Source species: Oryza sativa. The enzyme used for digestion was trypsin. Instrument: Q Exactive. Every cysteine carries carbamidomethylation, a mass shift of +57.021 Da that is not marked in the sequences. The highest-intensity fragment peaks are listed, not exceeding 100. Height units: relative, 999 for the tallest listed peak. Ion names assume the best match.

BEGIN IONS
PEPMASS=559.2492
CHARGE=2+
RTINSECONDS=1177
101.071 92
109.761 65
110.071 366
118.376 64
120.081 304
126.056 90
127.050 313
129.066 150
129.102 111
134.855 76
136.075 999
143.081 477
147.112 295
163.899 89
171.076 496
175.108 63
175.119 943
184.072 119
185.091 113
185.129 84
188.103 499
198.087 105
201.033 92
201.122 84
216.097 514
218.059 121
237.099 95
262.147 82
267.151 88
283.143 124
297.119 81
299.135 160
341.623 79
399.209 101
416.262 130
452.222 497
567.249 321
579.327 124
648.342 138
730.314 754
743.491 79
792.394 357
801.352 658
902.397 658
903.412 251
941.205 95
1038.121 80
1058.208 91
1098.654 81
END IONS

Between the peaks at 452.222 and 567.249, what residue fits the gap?
Gap of 115.027 observed, consistent with residue mass 115.027 for aspartate (D).

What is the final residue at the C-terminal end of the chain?
It is arginine (R).

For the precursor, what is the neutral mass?
The m/z less the proton mass (1.00728), all multiplied by 2, is 1116.484 Da.

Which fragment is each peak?
175.12 y1 +R
452.22 y3 +NY
567.25 y4 +D
730.31 y5 +Y
801.35 y6 +A
902.40 y7 +T
216.10 b2 +NT
198.09 b2-18
299.14 b3-18
188.10 a2
136.08 imm Y

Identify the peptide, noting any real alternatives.
NTTAYDNYR, probability 0.99

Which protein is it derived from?
Pyruvate decarboxylase 1 (PDC1, Q0DHF6), residues 381 to 389; it is shared, with other genes numbering 1.

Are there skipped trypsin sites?
No.

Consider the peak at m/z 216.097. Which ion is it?
The ion b2 accounts for m/z 216.097: the first 2 residues (NT), charge 1+.